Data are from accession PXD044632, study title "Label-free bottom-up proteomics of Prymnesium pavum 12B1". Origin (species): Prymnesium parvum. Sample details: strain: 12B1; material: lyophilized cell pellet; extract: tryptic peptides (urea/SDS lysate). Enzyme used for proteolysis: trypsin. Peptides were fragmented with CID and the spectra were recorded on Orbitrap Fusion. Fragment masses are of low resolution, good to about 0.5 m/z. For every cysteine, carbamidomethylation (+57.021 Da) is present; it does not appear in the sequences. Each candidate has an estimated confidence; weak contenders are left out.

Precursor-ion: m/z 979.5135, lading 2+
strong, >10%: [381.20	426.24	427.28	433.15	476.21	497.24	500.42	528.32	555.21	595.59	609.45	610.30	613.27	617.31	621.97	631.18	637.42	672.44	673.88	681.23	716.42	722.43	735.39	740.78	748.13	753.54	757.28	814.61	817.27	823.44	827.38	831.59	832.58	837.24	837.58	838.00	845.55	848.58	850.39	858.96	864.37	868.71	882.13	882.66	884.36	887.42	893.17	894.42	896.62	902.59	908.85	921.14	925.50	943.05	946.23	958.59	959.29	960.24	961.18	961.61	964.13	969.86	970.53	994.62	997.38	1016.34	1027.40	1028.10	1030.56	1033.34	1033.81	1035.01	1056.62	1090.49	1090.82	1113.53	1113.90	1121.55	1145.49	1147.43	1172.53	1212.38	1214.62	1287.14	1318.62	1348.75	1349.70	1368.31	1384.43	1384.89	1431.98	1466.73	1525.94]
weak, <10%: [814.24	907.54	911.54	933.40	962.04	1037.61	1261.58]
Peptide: LSMELGLTGPQVDALSAQK (prob. 98%)
Chemical formula: C84H144N22O29S
Theoretical neutral mass: 1957.0190 Da
Error: -3.4 ppm
Backbone bonds with an ion: 8 of 18
Residues whose order the peaks leave open: L1-L5, P10-Q11, V12-D13, A14-L15, S16-K19
Ion assignments: 617.31 -> y6 | 831.59 -> y8 | 1056.62 -> y10 | 1113.53 -> y11 | 1214.62 -> y12 | 1384.89 -> y14 | 631.18 -> b6 | 845.55 -> b8 | 902.59 -> b9 | 1525.94 -> b15 | 613.27 -> b6-18 | 827.38 -> b8-18 | 716.42 -> a7 | 433.15 -> y4 or a4 | 970.53 -> precursor-18^2